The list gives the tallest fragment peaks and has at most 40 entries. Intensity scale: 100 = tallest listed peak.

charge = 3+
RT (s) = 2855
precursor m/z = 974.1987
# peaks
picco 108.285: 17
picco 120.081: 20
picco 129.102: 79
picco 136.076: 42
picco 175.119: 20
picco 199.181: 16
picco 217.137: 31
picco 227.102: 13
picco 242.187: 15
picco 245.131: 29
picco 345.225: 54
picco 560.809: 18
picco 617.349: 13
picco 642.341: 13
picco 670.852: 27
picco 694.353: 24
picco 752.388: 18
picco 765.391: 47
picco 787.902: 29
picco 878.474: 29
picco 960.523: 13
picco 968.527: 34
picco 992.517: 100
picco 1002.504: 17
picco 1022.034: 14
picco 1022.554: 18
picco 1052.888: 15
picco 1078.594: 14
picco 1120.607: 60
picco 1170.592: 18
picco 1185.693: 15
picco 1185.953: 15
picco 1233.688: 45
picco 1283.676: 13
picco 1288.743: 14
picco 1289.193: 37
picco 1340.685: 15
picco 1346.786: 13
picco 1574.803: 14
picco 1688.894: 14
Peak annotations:
m/z 175.119: y1 +R
m/z 345.225: y3 +GL
m/z 694.353: y6 +YAD
m/z 765.391: y7 +A
m/z 878.474: y8 +L
m/z 992.517: y9 +N
m/z 1120.607: y10 +K
m/z 560.809: y10^2+
m/z 1233.688: y11 +L
m/z 617.349: y11^2+
m/z 1346.786: y12 +I
m/z 1289.193: y24^2+
m/z 245.131: b2 +ML
m/z 1002.504: b9
m/z 1170.592: b11 +PA
m/z 1283.676: b12 +L
m/z 642.341: b12^2+
m/z 1340.685: b13 +G
m/z 670.852: b13^2+
m/z 752.388: b14^2+ +Y
m/z 1574.803: b15 +A
m/z 787.902: b15^2+
m/z 1078.594: b20^2+
m/z 217.137: a2
m/z 968.527: p-NH3^3+
m/z 242.187: internal-LK
m/z 136.076: imm Y
Potential peptides:
  MLVNTTDRAPALGYAILKNLAYADGLR - 0.99
Modified residues: none; Precursor error: +3.5 ppm; Explained intensity: 75%; Bonds covered: 16 of 26; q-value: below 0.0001; Source protein: Uncharacterized protein (Amuc_1656, B2UM31); Position in protein: 150-176; Species: Akkermansia muciniphila; Precursor neutral mass: 2919.574 Da

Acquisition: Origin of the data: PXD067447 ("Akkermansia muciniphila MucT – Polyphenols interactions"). Source species: Akkermansia muciniphila ATCC BAA-835. Experimental condition: strain: MucT (ATCC BAA-835); material: cells; medium: basal medium; treatment: vehicle control; time: 21 h. Protease used: trypsin. Instrument: Orbitrap Exploris 480, HCD.